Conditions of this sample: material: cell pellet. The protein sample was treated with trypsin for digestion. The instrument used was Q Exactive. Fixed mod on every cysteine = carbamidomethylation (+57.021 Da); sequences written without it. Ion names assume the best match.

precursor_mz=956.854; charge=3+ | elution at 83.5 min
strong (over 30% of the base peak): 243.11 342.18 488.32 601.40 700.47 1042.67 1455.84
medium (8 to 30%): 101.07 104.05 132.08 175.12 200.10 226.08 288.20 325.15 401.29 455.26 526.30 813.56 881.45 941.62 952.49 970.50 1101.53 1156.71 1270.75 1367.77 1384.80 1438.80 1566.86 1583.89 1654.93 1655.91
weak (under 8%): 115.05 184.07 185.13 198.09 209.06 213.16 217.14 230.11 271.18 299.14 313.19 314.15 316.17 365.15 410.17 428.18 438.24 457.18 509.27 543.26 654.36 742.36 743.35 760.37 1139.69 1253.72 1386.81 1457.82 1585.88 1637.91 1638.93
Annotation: {"175.12": "y1", "288.20": "y2", "401.29": "y3", "488.32": "y4", "601.40": "y5", "700.47": "y6", "813.56": "y7", "941.62": "y8", "1042.67": "y9", "1156.71": "y10", "1270.75": "y11", "1384.80": "y12", "1455.84": "y13", "1583.89": "y14", "1654.93": "y15", "243.11": "b2", "342.18": "b3", "455.26": "b4", "526.30": "b5", "654.36": "b6", "970.50": "b10", "1101.53": "b11", "271.18": "y2-17", "1139.69": "y10-17", "1253.72": "y11-17", "1367.77": "y12-17", "1438.80": "y13-17", "1566.86": "y14-17", "1637.91": "y15-17", "226.08": "b2-17", "325.15": "b3-17", "438.24": "b4-17", "509.27": "b5-17", "881.45": "b9-18", "952.49": "b10-18", "185.13": "LA internal", "200.10": "AQ internal", "213.16": "VL internal", "230.11": "TQ internal", "313.19": "LAQ internal", "314.15": "QAN internal", "316.17": "AML internal", "101.07": "Q immonium", "104.05": "M immonium"}
ID: NQVLAQSGTAMLAQANNNTQLVLSLLR [0.99]
Modifications: none; Elemental formula: C121H210N38O40S; Source protein: Flagellin (flaB, A0A0B7GSK7)